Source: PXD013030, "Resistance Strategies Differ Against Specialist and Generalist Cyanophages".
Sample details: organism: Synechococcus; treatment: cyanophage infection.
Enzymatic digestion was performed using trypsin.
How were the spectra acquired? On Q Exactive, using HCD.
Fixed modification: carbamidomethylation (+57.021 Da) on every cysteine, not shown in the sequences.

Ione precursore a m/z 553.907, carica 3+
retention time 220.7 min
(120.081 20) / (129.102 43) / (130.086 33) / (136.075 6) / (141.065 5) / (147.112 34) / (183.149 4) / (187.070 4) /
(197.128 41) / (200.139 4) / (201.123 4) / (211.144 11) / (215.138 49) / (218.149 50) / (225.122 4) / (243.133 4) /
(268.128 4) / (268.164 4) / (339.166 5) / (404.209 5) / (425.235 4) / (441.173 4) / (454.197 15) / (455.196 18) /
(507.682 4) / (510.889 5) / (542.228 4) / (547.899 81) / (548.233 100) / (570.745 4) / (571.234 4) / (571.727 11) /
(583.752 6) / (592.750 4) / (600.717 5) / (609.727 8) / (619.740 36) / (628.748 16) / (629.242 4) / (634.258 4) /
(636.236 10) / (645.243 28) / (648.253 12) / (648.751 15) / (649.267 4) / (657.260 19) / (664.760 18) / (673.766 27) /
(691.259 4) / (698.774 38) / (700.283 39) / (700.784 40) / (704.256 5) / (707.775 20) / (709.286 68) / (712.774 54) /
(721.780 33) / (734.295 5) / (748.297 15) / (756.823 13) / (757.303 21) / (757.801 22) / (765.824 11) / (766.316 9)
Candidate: ELAGFYQFFDGEAK with a potassium ion in place of a proton (+37.956 Da); the site is not settled (prob. 0.90)
Precursor neutral mass: 1658.699 Da
Assigned peaks: 147.112 -> y1 | 218.149 -> y2 | 404.209 -> y4 | 704.256 -> y6 | 571.727 -> y9++ | 673.766 -> y11++ | 709.286 -> y12++ | 765.824 -> y13++ | 510.889 -> y13+++ | 243.133 -> b2 | 129.102 -> y1-H2O | 130.086 -> y1-NH3 | 200.139 -> y2-H2O | 201.123 -> y2-NH3 | 664.760 -> y11-H2O++ | 700.283 -> y12-H2O++ | 700.784 -> y12-NH3++ | 756.823 -> y13-H2O++ | 757.303 -> y13-NH3++ | 225.122 -> b2-H2O | 215.138 -> a2 | 547.899 -> p-H2O+++ | 548.233 -> p-NH3+++ | 187.070 -> int(GE) | 120.081 -> Imm-F | 136.075 -> Imm-Y | 757.801 -> y13-NH3++ M+1